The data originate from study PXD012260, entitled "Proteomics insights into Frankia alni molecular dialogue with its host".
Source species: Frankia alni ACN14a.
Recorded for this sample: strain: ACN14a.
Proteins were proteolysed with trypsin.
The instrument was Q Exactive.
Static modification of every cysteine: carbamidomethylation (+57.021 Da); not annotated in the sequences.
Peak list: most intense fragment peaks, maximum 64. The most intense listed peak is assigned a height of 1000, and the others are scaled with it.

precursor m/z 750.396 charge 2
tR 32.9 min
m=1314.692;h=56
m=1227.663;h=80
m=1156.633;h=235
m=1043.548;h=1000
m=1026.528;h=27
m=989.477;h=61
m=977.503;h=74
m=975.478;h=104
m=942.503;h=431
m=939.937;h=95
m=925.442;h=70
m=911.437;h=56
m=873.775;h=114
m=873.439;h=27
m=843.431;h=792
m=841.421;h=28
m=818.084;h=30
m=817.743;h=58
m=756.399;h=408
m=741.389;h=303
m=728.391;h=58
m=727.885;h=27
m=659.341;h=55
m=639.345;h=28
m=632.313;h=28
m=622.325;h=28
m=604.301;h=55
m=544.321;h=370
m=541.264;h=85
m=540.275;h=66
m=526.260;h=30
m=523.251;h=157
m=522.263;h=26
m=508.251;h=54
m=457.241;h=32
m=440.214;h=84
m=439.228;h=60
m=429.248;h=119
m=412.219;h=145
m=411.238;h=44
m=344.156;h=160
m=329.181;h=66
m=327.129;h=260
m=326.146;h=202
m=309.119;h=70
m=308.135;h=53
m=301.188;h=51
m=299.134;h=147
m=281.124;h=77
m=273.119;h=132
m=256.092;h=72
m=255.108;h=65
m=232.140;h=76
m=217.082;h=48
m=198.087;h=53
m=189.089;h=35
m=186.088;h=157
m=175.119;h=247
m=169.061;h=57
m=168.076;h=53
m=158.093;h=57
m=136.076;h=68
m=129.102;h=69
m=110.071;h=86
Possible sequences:
1. QGSAITVSPDGQAIR 99%
Mods: none; Theoretical neutral mass: 1498.7740 Da; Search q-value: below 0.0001; Source protein: Secreted protein (FRAAL0940, Q0RS59); Precursor neutral mass: 1498.777 Da; Order not shown by the fragments: Q1-G2, G11-I14
Peaks accounted for:
158.093 a2
168.076 b2-H2O
169.061 b2-NH3
175.119 y1
186.088 b2
255.108 b3-H2O
256.092 b3-NH3
273.119 b3
326.146 b4-H2O
327.129 b4-NH3
329.181 int(GSAI)
344.156 b4
429.248 a5
439.228 b5-H2O
440.214 b5-NH3
457.241 b5
540.275 b6-H2O
541.264 b6-NH3
544.321 y5
639.345 b7-H2O
659.341 y6
741.389 prec-H2O^2
756.399 y7
843.431 y8
942.503 y9
1026.528 y10-NH3
1043.548 y10
1156.633 y11
1227.663 y12
1314.692 y13